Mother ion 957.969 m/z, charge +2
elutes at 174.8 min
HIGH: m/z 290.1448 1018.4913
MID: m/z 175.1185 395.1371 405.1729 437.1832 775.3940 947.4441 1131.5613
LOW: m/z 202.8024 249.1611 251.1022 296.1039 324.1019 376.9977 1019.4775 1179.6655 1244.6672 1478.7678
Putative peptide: YIC[Carbamidomethyl]YALLAGDASVLN[Deamidated]DR, very strong, 98%
PTMs: carbamidomethylation on C3 and deamidation on N15 | Monoisotopic mass: 1913.9193 Da | Bonds covered: 9 of 16 | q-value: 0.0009
Assignments:
mz,ion
175.1185,y1
249.1611,a2
290.1448,y2
296.1039,internal-C[Carbamidomethyl]Y-CO
324.1019,internal-C[Carbamidomethyl]Y
395.1371,internal-C[Carbamidomethyl]YA
405.1729,y3
437.1832,b3
775.3940,y7
947.4441,y9
1018.4913,y10
1131.5613,y11
1244.6672,y12
1478.7678,y14

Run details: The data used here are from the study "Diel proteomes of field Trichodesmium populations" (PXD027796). Field populations of the nitrogen-fixing cyanobacterium Trichodesmium were sampled over a diel cycle in the subtropical Atlantic to follow day-night oscillations of the proteome. Colonies were collected in biological triplicate at several time points, and the study asks how photosynthesis and nitrogen fixation can occur together during the day. Experimental condition: organism: Trichodesmium; material: colonies of mixed morphology; setting: open ocean surface, subtropical Atlantic; extract: SDS protein extract, tryptic digest. Enzyme used for proteolysis: trypsin. MS/MS acquired on Q Exactive HF.